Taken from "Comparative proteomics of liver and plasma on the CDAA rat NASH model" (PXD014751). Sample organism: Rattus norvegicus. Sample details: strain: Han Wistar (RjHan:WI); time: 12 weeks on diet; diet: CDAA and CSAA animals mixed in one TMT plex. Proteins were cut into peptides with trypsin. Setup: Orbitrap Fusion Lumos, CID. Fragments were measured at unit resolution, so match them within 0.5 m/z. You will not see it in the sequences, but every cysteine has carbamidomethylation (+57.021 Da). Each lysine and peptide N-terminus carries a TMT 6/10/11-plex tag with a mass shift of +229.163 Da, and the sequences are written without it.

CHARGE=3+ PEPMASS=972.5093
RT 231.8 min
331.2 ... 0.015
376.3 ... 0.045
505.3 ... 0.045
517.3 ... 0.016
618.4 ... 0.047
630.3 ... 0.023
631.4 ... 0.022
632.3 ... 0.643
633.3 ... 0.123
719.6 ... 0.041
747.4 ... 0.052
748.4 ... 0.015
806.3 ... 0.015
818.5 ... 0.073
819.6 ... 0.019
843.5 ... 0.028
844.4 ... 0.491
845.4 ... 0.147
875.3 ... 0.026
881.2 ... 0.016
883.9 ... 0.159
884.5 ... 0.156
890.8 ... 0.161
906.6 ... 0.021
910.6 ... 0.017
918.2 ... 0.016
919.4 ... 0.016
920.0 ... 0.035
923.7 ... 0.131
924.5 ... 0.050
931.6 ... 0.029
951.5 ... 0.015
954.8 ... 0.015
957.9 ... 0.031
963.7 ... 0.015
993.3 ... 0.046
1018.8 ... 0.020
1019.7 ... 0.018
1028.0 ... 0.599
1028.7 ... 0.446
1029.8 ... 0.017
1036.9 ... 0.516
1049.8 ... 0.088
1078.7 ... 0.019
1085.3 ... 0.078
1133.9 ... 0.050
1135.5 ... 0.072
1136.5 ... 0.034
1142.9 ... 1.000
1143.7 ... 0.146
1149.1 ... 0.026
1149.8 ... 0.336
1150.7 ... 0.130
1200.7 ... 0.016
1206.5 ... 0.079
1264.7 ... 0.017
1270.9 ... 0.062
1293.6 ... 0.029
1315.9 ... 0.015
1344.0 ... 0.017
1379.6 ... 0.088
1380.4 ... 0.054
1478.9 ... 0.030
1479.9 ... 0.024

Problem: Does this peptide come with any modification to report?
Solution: No, there is none to report.

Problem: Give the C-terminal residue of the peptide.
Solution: Residue: lysine (K).

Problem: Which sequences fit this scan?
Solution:
* TWDPDQPPRDLTDAFLAEIEK: 0.99

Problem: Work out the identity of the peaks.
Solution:
331.2 b1
376.3 y1
505.3 y2
517.3 b2
618.4 y3
632.3 b3
633.3 b3 13C
719.6 b10^2+
747.4 y4
748.4 y4 13C
818.5 y5
819.6 y5 13C
844.4 b5
845.4 b5 13C
883.9 b13^2+
931.6 y6
1036.9 y16^2+
1049.8 b16^2+
1078.7 y7
1142.9 y18^2+
1149.8 b18^2+ or y8
1264.7 y9
1270.9 b20^2+
1293.6 y20^2+
1478.9 y11
1479.9 y11 13C